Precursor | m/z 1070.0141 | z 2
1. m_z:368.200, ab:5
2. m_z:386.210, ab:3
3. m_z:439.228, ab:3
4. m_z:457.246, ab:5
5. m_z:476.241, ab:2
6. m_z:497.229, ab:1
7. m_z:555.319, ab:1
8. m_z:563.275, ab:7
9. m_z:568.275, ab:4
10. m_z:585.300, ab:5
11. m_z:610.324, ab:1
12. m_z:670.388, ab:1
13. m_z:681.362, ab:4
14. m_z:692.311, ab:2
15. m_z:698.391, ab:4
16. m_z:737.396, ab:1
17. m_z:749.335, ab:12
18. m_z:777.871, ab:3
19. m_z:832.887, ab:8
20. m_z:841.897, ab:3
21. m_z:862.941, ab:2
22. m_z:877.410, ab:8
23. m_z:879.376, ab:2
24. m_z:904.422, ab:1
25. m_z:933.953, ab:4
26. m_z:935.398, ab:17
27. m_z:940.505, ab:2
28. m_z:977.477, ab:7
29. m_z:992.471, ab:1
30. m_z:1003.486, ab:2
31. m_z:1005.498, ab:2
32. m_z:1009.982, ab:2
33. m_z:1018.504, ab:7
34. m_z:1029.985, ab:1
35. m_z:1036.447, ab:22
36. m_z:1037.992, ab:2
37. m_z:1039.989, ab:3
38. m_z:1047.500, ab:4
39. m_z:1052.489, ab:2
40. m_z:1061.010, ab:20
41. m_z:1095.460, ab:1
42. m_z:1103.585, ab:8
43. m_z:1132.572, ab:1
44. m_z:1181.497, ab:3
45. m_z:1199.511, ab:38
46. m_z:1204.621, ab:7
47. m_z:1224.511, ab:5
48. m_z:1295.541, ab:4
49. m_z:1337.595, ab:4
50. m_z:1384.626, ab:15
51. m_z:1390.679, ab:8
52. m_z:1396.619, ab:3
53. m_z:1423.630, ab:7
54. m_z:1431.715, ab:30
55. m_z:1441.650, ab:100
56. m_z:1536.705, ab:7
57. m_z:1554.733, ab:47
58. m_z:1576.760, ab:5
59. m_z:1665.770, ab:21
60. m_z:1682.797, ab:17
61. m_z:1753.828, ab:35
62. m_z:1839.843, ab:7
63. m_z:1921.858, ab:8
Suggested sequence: ANSLAQLGK(cam)YTGEGESEEAK 0.90
Precursor mass error: +0.4 ppm
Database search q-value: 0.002
Precursor neutral mass: 2138.014 Da
Fragment matches:
y4	476.241
y5	563.275
y6	692.311
y7	749.335
y9	935.398
y10	1036.447
y11	1199.511
y12	1384.626
y13	1441.650
y14	1554.733
y14++	777.871
y15	1682.797
y15++	841.897
y16	1753.828
y16++	877.410
y17++	933.953
y18++	977.477
b4	386.210
b5	457.246
b6	585.300
b7	698.391
b10	1103.585
b11	1204.621
b13	1390.679
b15	1576.760
b18	1921.858
y11-H2O	1181.497
y13-H2O	1423.630
y14-H2O	1536.705
y15-NH3	1665.770
y15-H2O++	832.887
b4-H2O	368.200
b5-H2O	439.228
b6-NH3	568.275
b7-NH3	681.362
b8-H2O	737.396
a7	670.388
precursor-H2O++	1061.010

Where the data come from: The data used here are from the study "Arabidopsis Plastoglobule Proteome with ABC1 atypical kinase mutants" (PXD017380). The sample was taken from Arabidopsis thaliana. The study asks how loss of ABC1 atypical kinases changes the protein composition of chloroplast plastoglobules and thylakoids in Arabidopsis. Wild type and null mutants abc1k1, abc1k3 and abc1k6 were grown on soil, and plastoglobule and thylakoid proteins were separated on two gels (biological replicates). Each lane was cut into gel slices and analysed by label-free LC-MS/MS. Recorded for this sample: strain: Col-0; time: 2.5 weeks growth; medium: soil, 16 hour photoperiod. Cleavage enzyme: trypsin. What were the spectra measured on? Q Exactive.